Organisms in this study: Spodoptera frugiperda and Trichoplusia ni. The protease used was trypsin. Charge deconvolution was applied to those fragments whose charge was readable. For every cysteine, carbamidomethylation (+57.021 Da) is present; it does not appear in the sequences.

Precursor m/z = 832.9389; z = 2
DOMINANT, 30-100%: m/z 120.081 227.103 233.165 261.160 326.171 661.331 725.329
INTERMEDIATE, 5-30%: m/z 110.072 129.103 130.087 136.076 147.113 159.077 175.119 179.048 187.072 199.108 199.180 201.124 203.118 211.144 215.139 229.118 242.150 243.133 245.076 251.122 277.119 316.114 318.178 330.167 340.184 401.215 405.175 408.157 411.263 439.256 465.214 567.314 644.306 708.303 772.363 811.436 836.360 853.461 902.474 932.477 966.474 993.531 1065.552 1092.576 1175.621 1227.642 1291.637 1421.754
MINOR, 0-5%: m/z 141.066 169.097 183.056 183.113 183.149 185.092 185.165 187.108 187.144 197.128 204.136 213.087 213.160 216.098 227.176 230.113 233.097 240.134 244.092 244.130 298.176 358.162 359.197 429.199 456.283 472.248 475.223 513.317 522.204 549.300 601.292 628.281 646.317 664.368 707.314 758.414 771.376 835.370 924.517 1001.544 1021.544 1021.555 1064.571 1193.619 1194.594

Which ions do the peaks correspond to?
- y1 +K, 147.113
- y2 +G, 204.136
- y3 +N, 318.178
- y4 +M[Oxidation], 465.214
- y5 +Y, 628.281
- y6 +P, 725.329
- y8 +LQ, 966.474
- y9 +V, 1065.552
- y10 +E, 1194.594
- y11 +P, 1291.637
- y11^2, 646.317
- b2 +IF, 261.160
- y1-H2O, 129.103
- y1-NH3, 130.087
- y2-NH3, 187.108
- y4-CH4SO, 401.215
- y6-CH4SO, 661.331
- y6-NH3, 708.303
- y7-NH3, 836.360
- y8-CH4SO, 902.474
- y8-NH3^2, 475.223
- y9-CH4SO, 1001.544
- y11-CH4SO, 1227.642
- a2, 233.165
- internal-IP-CO, 183.149
- internal-VL-CO, 185.165
- internal-PE-CO, 199.108
- internal-EV-CO, 201.124
- internal-IP, 211.144
- internal-VL, 213.160
- internal-PE, 227.103
- internal-EV, 229.118
- internal-LQ, 242.150
- internal-PEV, 326.171
- internal-PYM[Oxidation], 408.157
- internal-IPEV, 439.256
- internal-PYM[Oxidation]N, 522.204
- internal-PEVLQ, 567.314
- internal-PEVLQP, 664.368
- imm(F), 120.081
- imm(Y), 136.076

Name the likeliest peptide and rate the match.
IFIPEVLQPYM[Oxidation]NGK - 0.99

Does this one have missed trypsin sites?
The peptide contains none.